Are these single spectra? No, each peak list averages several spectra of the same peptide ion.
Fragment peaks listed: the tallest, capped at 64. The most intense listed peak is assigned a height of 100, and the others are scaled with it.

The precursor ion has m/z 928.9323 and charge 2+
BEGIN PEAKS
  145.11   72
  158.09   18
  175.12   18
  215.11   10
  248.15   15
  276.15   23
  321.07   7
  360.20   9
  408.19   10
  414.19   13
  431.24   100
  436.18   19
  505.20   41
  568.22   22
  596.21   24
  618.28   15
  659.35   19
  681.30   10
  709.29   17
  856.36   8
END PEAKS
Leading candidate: (itraq4)-MC(cam)C(cam)LFINDLDAGAGR
Confidence: very strong, 99%
Modifications: an iTRAQ 4-plex tag on the N-terminus, carbamidomethylation on C2 and carbamidomethylation on C3
Chemical formula: C74[13C]3H125N22[15N]O24S3
Monoisotopic mass: 1855.8501 Da
Explained intensity: 85%
Protein: Ribulose bisphosphate carboxylase/oxygenase activase, chloroplastic (RCA, P10896)
Position in protein: 222-236
Peak assignments: y5 = 431.24; intact tag = 145.11; b3 = 596.21; b1 = 276.15; a3 = 568.22; y7 = 659.35; b2 = 436.18; y1 = 175.12; y1-NH3 = 158.09; b4 = 709.29; a1 = 248.15; a4 = 681.30; a2 = 408.19; y2-NH3 = 215.11; y4 = 360.20; b5 = 856.36; internal-C(cam)C(cam) = 321.07

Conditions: Organism: Arabidopsis thaliana. Note that fragmentation was by HCD.